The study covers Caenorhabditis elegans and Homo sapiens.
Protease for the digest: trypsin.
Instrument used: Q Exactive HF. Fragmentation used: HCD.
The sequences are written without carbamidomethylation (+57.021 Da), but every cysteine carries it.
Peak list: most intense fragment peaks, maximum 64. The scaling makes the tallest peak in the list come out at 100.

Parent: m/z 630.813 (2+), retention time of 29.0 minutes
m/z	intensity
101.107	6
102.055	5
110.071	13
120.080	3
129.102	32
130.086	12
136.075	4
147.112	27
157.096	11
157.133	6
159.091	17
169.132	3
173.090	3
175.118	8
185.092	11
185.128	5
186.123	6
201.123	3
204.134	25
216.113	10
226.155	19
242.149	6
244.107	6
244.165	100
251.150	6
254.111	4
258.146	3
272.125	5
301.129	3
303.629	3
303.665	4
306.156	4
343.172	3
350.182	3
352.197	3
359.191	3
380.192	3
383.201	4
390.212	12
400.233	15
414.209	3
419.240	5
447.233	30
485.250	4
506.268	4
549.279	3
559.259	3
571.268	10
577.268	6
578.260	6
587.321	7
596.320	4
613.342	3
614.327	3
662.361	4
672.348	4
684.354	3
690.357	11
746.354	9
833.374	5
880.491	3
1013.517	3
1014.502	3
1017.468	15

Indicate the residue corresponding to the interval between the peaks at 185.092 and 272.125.
A difference of 87.033 is observed; it matches serine (S), residue mass 87.032.

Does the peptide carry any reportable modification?
Negative.

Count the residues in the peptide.
A total of 12 residues.

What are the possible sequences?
{"SPSPAHLPDDPK": "99%"}

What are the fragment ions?
244.165 y2, 129.102 y1-H2O, 147.112 y1, 226.155 y2-H2O, 1017.468 b10, 110.071 imm(H), 130.086 y1-NH3, 690.357 b7, 185.092 b2, 157.096 a2, 571.268 y5, 577.268 b6, 251.150 HL internal, 101.107 imm(K), 419.240 PAHL internal, 272.125 b3, 306.156 PAH internal, 672.348 b7-H2O, 662.361 a7, 254.111 b3-H2O, 559.259 b6-H2O, 684.354 y6, 359.191 y3, 549.279 a6

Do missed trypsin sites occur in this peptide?
No missed sites.